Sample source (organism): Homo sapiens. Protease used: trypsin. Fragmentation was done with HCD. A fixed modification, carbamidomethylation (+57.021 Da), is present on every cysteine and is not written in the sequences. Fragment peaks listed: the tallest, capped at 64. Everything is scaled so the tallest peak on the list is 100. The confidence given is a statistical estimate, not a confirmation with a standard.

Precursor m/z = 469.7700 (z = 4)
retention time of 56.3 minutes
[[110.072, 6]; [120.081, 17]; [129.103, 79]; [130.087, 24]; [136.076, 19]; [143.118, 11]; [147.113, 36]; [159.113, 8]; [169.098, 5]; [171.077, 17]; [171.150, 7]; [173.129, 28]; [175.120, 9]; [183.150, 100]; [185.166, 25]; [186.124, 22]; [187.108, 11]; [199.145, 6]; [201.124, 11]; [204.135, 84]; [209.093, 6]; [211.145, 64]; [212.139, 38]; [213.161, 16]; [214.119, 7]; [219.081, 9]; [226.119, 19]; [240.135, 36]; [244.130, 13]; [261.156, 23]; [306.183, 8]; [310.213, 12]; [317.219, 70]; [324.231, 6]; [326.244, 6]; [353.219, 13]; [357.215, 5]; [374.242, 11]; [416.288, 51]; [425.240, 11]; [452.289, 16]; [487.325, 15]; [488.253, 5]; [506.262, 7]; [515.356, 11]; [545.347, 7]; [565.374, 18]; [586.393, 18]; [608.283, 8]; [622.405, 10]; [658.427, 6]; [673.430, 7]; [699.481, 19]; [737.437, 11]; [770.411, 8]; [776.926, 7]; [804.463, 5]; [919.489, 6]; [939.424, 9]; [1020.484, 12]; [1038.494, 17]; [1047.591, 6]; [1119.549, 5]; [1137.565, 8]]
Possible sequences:
1. LPIVDKYKDMGTVVLGK | near certain
PTMs: none; Precursor error: -1.6 ppm; Bond coverage: 11 of 16; Neutral mass: 1875.051 Da; Residues the ladder does not order: L1-P2, V4-Y7, G11-T12
Fragment matches:
129.103: y1-H2O+
130.087: y1-NH3+
136.076: imm(Y)
147.113: y1+
159.113: y3++
171.150: internal-VV-CO
173.129: internal-TV-CO
183.150: a2+
185.166: internal-IV-CO
186.124: y2-H2O+
187.108: y2-NH3+
199.145: internal-VV
201.124: internal-TV
204.135: y2+
211.145: b2+
213.161: internal-IV
244.130: internal-DK
310.213: internal-PIV
317.219: y3+
324.231: b3+
357.215: internal-GTVV
416.288: y4+
425.240: internal-PIVD
506.262: internal-VDKY
515.356: y5+
673.430: y7+
776.926: y14++
804.463: y8+
919.489: y9+
1047.591: y10+